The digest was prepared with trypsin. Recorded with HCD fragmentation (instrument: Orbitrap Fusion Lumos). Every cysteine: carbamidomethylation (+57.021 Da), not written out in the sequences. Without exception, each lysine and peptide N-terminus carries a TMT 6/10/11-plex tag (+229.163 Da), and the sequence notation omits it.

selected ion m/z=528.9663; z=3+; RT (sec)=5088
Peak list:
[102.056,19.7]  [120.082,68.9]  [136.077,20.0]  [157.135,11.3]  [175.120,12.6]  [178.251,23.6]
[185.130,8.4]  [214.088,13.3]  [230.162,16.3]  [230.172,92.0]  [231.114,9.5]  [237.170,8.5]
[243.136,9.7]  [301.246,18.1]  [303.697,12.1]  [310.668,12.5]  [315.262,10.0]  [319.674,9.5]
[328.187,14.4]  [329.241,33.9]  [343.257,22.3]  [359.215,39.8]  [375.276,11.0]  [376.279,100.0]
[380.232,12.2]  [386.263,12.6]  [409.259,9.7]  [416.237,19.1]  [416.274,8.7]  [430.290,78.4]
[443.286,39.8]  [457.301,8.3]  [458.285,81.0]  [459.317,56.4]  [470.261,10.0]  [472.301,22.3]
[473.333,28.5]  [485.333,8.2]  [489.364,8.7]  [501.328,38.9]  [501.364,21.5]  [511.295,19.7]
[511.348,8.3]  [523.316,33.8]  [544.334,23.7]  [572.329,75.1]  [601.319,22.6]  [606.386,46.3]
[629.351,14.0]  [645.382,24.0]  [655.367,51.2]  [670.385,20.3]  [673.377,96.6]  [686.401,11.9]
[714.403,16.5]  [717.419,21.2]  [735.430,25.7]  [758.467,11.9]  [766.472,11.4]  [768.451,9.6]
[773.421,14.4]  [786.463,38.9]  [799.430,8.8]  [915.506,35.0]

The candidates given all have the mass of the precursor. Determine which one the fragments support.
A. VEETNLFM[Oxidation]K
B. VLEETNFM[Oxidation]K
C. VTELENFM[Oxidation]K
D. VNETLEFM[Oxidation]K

D, i.e. VNETLEFM[Oxidation]K. Count of matched b and y ions: 6 for A, 5 for B, 6 for C and 10 for D.

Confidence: confident, 99%
Fragment assignments:
- 102.056: imm E
- 120.082: imm F
- 230.172: intact tag
- 301.246: a1
- 329.241: b1
- 376.279: y1
- 443.286: b2
- 459.317: y2-CH4SO
- 523.316: y2
- 544.334: a3
- 572.329: b3
- 606.386: y3-CH4SO
- 645.382: a4
- 655.367: b4-H2O
- 670.385: y3
- 673.377: b4
- 735.430: y4-CH4SO
- 758.467: a5
- 768.451: b5-H2O
- 786.463: b5
- 799.430: y4
- 915.506: b6